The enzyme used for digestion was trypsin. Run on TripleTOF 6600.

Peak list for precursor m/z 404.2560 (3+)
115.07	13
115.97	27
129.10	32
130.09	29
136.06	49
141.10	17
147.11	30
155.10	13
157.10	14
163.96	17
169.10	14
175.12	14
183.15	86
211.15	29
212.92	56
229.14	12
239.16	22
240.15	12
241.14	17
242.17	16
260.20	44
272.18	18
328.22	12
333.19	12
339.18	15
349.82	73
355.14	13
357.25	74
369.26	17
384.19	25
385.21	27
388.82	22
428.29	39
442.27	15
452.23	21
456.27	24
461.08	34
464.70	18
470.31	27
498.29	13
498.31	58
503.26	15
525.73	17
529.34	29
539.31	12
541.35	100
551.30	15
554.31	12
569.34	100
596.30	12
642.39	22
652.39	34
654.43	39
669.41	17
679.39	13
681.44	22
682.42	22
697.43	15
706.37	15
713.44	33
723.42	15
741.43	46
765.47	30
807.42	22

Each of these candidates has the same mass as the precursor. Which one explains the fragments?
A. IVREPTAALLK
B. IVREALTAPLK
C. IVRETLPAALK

B (IVREALTAPLK). For the b and y ions, the match counts are 4 for A, 9 for B and 4 for C.

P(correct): 99%
Identified fragments: y1 147.11 | b4-NH3++ 241.14 | y2 260.20 | y3 357.25 | b3 369.26 | y4 428.29 | a4 470.31 | b4 498.31 | y5 529.34 | a5 541.35 | b5 569.34 | a6 654.43 | b6 682.42 | b7-H2O 765.47